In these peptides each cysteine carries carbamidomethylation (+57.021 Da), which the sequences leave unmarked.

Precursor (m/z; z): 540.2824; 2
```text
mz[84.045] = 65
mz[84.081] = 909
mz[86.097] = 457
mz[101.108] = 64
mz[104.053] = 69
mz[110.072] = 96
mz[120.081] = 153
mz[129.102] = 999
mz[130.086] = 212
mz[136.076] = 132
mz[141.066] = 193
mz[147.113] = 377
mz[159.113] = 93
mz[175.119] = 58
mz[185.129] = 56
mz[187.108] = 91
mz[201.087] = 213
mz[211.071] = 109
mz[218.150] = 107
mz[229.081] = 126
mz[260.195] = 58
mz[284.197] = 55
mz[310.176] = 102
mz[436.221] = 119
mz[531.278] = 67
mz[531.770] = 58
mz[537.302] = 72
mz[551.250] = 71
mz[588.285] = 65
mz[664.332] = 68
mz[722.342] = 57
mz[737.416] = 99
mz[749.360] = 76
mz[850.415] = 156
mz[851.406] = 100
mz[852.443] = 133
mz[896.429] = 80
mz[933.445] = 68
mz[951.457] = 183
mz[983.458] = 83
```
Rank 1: KTWLDSMAK
Confidence: 99%
PTMs: none | Molecular formula: C48H78N12O14S | Monoisotopic mass: 1078.5481 Da | Mass error: +2.0 ppm | Backbone bonds with an ion: 7 of 8 | Protein match: Dedicator of cytokinesis protein 11 (DOCK11, Q5JSL3) | Residues: 1619-1627 | Measured neutral mass: 1078.550 Da
Fragment assignments:
y1 +K 147.113
y2 +A 218.150
y4 +SM 436.221
y5 +D 551.250
y6 +L 664.332
y7 +W 850.415
y8 +T 951.457
b8 933.445
y1-18 129.102
y1-17 130.086
a1 101.108
prec-18^2 531.278
prec-17^2 531.770
imm K-17 84.081
imm L/I 86.097
imm M 104.053

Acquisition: Organism: Homo sapiens. Method development for a DNA pull-down combined with on-bead digestion and dimethyl labeling or label-free LC-MS/MS quantification to identify transcription factors binding specific DNA motifs. Pull-down conditions (digestion, detergent, extract and DNA amounts) are optimised with an SP1 motif, then applied to GATA1, RUNX1 and SP1 motifs in K562 cells, primary foreskin fibroblasts and PBMCs, alongside deep nuclear proteomes of K562 and PBMCs. Sample conditions: material: peripheral blood mononuclear cell nuclear extract; treatment: none (nuclear proteome); extract: nuclear extract, FASP digest; method: label-free, SAX fractionation; fraction: SAX pH 8. The enzyme used for digestion was trypsin. Fragmentation used: HCD.